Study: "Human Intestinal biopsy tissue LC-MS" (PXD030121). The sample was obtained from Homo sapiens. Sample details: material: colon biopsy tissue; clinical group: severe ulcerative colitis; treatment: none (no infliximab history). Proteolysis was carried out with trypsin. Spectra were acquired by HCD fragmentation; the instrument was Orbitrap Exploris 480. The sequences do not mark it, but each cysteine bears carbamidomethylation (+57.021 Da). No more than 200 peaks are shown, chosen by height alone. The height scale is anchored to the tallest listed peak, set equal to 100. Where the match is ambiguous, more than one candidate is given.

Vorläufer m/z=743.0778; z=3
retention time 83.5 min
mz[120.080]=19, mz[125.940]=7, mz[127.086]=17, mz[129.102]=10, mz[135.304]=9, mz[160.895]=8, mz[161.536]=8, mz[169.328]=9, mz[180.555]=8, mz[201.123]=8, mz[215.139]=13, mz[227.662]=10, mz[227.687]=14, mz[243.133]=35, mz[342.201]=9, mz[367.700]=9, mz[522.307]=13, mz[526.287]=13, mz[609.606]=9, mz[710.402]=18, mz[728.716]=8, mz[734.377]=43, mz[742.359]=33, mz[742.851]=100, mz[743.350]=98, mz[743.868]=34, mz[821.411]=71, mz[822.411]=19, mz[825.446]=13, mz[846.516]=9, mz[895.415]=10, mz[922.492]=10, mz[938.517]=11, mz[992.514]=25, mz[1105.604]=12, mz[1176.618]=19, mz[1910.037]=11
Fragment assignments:
- y4, 522.307
- y6 +PD, 734.377
- y6++, 367.700
- y7 +S, 821.411
- y8 +K(carb), 992.514
- y9 +I, 1105.604
- y10 +A, 1176.618
- b2 +LE, 243.133
- b3 +V, 342.201
- b7, 710.402
- b8 +D, 825.446
- b9 +I, 938.517
- a2, 215.139
- internal IS, 201.123
- internal PISDI, 526.287
- F immonium, 120.080
- y7 isotope, 822.411
Interpretation: LEVAPISDIIAIK(carb)SPDTFVR
Confidence: fairly confident, 90%
Theoretical neutral mass: 2226.2260 Da | Intensity explained: 45% | Bond coverage: 11 of 19 | From protein: Electron transfer flavoprotein subunit alpha, mitochondrial (ETFA, P13804) | Location: 127-146 | Stretches of unproven order: L1-E2, A4-S7, P15-D16, T17-R20